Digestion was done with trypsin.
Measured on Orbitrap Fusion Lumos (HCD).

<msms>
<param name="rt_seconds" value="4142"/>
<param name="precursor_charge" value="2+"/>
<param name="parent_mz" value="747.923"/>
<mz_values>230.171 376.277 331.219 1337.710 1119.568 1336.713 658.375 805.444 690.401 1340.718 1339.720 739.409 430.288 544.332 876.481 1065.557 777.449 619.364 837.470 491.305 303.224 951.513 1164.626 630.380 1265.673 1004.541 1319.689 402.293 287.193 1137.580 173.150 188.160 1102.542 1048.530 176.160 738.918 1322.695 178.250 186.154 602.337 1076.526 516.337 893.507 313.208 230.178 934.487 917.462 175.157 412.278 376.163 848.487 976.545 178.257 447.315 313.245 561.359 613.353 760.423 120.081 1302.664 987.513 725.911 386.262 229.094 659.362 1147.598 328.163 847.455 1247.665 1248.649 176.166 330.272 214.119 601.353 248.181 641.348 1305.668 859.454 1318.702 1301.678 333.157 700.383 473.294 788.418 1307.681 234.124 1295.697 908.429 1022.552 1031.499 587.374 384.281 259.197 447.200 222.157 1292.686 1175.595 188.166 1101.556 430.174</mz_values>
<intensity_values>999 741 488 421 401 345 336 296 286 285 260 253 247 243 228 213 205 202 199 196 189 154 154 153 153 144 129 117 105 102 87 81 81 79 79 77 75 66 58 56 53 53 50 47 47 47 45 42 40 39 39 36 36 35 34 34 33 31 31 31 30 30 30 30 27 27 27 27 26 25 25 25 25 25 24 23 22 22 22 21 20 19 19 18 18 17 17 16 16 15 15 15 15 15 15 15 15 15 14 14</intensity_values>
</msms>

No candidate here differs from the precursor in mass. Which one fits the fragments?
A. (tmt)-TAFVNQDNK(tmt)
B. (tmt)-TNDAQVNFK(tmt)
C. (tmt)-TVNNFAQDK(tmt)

C = (tmt)-TVNNFAQDK(tmt).

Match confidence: 99%
Annotation:
120.081 imm F
214.119 int VN
229.094 int NN
230.171 cleaved tag
303.224 a1
328.163 int VNN
331.219 b1
333.157 int NFA
376.163 int NNF
376.277 y1
402.293 a2
412.278 b2-H2O
430.288 b2
447.200 int NNFA
473.294 y2-H2O
491.305 y2
516.337 a3
544.332 b3
601.353 y3-H2O
602.337 y3-NH3
619.364 y3
630.380 a4
641.348 b4-NH3
658.375 b4
690.401 y4
738.918 p-H2O++
739.409 p-NH3++
777.449 a5
788.418 b5-NH3
805.444 b5
837.470 y5
848.487 a6
859.454 b6-NH3
876.481 b6
934.487 y6-NH3
951.513 y6
976.545 a7
987.513 b7-NH3
1004.541 b7
1048.530 y7-NH3
1065.557 y7
1101.556 b8-H2O
1102.542 b8-NH3
1119.568 b8
1147.598 y8-NH3
1164.626 y8